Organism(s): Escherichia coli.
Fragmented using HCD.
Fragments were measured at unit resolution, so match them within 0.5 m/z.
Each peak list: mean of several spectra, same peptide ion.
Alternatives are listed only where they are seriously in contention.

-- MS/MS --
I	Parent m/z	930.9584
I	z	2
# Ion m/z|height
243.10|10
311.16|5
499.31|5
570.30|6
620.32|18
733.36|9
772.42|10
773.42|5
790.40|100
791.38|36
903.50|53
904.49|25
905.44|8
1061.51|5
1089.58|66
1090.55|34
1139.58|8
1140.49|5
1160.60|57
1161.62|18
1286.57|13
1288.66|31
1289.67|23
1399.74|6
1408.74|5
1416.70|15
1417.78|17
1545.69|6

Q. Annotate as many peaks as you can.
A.
mz,ion
620.32,y5
733.36,y6 +L
790.40,y7 +G
903.50,y8 +I
1089.58,y9 +W
1160.60,y10 +A
1288.66,y11 +Q
1416.70,y12 +Q
1545.69,y13 +E
772.42,b7
1399.74,y12-17
791.38,y7+i
904.49,y8+i
1090.55,y9+i
1161.62,y10+i
1289.67,y11+i

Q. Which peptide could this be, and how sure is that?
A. AMLEQQAWIGLMDQAR
Posterior probability: 99%